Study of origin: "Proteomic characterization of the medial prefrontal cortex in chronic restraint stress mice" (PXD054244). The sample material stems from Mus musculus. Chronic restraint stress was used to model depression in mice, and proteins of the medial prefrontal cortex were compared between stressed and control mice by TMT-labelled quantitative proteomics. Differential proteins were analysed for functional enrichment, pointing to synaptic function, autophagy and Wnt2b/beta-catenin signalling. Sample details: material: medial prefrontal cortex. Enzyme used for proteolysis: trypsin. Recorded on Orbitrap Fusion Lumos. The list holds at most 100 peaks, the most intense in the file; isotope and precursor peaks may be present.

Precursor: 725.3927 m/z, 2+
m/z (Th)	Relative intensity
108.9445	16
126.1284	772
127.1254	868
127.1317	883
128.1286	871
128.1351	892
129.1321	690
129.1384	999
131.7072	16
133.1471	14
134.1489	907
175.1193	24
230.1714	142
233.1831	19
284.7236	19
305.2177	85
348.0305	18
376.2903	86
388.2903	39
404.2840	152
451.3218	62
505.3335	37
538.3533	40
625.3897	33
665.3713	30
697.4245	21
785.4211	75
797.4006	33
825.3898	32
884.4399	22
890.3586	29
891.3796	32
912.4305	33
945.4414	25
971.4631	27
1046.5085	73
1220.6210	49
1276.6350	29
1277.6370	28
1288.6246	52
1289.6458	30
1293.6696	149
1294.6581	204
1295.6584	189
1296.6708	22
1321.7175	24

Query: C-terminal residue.
That is lysine (K).

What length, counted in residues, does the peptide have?
The peptide is 7 residues long.

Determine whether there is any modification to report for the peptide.
Yes. Modification entry: a TMTpro tag on the N-terminus, carbamidomethylation on C3, carbamidomethylation on C4 and a TMTpro tag on K7.

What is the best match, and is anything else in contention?
(tmtpro)-VTC(cam)C(cam)SSK(tmtpro)
ID confidence: firm

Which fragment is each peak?
129.1384 -> tag reporter, 134.1489 -> tag reporter, 128.1351 -> tag reporter, 127.1317 -> tag reporter, 128.1286 -> tag reporter, 127.1254 -> tag reporter, 126.1284 -> tag reporter, 129.1321 -> tag reporter, 404.2840 -> b1, 376.2903 -> a1, 305.2177 -> intact tag, 785.4211 -> y4, 1046.5085 -> y6, 451.3218 -> y1, 538.3533 -> y2, 505.3335 -> b2, 912.4305 -> b5, 625.3897 -> y3, 797.4006 -> a4, 825.3898 -> b4, 665.3713 -> b3, 945.4414 -> y5, 884.4399 -> a5, 133.1471 -> tag reporter

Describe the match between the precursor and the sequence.
The m/z should be 725.3879 in theory, so the error is +6.6 ppm.

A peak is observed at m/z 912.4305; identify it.
The ion b5 gives the peak at m/z 912.4305; it corresponds to the first 5 residues (VTCCS), charge 1+.

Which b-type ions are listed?
b1, b2, b3, b4 and b5.

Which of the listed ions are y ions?
y1, y2, y3, y4, y5 and y6.